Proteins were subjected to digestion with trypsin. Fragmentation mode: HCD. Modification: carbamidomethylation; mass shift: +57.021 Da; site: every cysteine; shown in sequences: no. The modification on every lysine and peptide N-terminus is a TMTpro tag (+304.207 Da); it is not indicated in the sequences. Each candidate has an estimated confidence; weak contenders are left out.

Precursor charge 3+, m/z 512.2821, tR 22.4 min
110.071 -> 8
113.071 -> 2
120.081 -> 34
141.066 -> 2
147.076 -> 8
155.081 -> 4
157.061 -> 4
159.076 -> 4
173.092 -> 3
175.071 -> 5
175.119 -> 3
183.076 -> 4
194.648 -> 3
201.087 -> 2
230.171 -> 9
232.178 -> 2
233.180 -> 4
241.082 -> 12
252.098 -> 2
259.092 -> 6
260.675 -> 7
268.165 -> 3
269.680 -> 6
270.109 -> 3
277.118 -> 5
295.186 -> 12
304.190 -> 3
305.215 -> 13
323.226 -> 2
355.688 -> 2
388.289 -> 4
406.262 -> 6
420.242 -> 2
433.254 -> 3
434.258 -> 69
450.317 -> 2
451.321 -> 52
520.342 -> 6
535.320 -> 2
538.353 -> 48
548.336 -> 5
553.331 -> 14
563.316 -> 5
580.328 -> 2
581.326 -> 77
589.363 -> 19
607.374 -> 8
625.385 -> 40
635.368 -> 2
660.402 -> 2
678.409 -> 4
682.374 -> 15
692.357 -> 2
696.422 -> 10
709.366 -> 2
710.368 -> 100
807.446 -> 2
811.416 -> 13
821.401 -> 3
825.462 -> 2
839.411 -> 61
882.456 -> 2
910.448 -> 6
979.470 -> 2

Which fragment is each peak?
y1 451.321 | y2 538.353 | y2²⁺ 269.680 | y3 625.385 | y4 696.422 | y5 825.462 | b1 434.258 | b2 581.326 | b3 710.368 | b4 839.411 | b5 910.448 | y2-H2O 520.342 | y2-H2O²⁺ 260.675 | y3-H2O 607.374 | y3-H2O²⁺ 304.190 | y4-H2O 678.409 | y5-H2O 807.446 | b2-H2O 563.316 | b3-H2O 692.357 | b4-H2O 821.401 | b6-H2O 979.470 | a1 406.262 | a2 553.331 | a3 682.374 | a4 811.416 | a5 882.456 | int. AS-H2O 141.066 | int. SS-CO 147.076 | int. SS-H2O 157.061 | int. AS 159.076 | int. EA-CO 173.092 | int. SS 175.071 | int. EA-H2O 183.076 | int. EA 201.087 | int. EE-H2O 241.082 | int. EE 259.092 | int. FE 277.118 | immonium F 120.081 | cleaved tag 305.215

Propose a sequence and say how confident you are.
1. EFEEASSK, probability 99%

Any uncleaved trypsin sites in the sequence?
Zero.

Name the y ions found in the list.
y1, y2, y3, y4 and y5.

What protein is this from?
Regulation of nuclear pre-mRNA domain-containing protein 2 (RPRD2, Q5VT52), residues 242 to 249.